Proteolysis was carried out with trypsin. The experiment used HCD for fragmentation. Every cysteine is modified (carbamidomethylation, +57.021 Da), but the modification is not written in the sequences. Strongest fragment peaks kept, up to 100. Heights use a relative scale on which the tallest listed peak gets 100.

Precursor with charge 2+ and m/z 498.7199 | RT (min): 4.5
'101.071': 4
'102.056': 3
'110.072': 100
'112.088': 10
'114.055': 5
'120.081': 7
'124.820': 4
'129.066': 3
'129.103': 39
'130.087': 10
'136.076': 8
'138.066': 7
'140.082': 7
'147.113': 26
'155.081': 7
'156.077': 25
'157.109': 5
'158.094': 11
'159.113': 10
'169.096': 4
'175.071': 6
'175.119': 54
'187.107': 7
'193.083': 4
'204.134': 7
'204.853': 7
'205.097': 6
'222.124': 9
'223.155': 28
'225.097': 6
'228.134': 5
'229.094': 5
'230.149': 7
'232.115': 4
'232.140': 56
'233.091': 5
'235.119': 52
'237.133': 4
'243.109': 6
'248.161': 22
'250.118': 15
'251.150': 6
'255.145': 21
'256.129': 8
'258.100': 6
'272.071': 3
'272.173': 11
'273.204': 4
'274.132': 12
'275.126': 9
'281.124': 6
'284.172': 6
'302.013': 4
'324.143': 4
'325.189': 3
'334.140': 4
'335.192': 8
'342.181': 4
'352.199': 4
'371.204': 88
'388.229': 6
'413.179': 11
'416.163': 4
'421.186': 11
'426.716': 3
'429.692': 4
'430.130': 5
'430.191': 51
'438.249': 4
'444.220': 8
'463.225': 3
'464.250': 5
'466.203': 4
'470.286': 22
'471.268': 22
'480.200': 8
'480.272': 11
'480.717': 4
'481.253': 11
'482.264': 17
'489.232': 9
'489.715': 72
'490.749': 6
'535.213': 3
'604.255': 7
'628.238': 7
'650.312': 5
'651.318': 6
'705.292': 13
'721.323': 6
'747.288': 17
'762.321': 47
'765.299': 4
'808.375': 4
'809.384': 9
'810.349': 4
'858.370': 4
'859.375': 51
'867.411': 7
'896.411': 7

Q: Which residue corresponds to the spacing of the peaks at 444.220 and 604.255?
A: Peak-to-peak difference 160.035; matches cysteine (C) with carbamidomethylation, residue mass 160.031.

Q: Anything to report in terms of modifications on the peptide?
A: No, there is none to report.

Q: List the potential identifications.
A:
* HPGTCPDGR [high]

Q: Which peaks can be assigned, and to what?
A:
Imm-H: 110.072
Imm-R-NH3: 112.088
int(PG): 155.081
y1-H2O: 157.109
y1-NH3: 158.094
y1: 175.119
y2: 232.140
b2: 235.119
int(PGT): 256.129
b3-H2O: 274.132
int(PGTC): 416.163
y8-H2O++: 421.186
y8++: 430.191
y4: 444.220
prec-H2O++: 489.715
b5-H2O: 535.213
y5: 604.255
int(PGTCPD): 628.238
b7-H2O: 747.288
y7: 762.321
b7: 765.299
y8: 859.375